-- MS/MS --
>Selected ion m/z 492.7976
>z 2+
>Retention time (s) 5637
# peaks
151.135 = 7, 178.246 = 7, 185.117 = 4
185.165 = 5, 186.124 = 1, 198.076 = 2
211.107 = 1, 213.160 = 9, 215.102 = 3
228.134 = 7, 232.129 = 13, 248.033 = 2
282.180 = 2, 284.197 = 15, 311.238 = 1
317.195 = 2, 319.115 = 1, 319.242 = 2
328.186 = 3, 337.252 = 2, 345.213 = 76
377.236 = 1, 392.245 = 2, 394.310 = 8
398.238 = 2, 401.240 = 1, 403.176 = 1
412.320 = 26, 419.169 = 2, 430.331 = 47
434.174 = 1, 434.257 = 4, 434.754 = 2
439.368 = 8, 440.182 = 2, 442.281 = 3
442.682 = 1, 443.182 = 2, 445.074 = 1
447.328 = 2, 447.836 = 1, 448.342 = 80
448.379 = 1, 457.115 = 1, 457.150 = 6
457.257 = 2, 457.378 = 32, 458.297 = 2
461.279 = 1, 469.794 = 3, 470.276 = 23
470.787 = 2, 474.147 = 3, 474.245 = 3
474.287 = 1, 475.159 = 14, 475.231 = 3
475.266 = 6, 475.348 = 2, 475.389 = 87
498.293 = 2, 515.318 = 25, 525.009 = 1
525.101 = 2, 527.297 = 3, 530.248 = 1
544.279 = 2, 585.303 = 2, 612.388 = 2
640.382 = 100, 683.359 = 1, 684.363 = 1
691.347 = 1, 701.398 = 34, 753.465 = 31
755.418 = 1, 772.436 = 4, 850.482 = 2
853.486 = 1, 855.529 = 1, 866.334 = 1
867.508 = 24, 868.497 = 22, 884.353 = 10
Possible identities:
1. VLAWGLLNV - 99%
Modified residues: none | Precursor error: +0.2 ppm | Matched intensity: 49% | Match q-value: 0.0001 | Taxon: Homo sapiens
Annotated peaks:
- a2, 185.165
- b2, 213.160
- y2-NH3, 215.102
- int. LN, 228.134
- y2, 232.129
- b3, 284.197
- y3-NH3, 328.186
- y3, 345.213
- int. GLLN, 398.238
- a4, 442.281
- y4, 458.297
- b4, 470.276
- y5-NH3, 498.293
- y5, 515.318
- b5, 527.297
- a6, 612.388
- b6, 640.382
- y6, 701.398
- b7, 753.465
- y7, 772.436
- b8-NH3, 850.482
- b8, 867.508
- y8-NH3, 868.497

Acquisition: Origin (species): Homo sapiens. Sample conditions: material: CD34-enriched hematopoietic progenitor cells from mobilized blood; clinical group: benign (no hematological malignancy); extract: HLA class I peptides (W6/32 immunoaffinity); method: nano-LC-MS/MS, Orbitrap Fusion Lumos, CID, positive. Protease digestion: not performed. Precursor fragmentation: CID.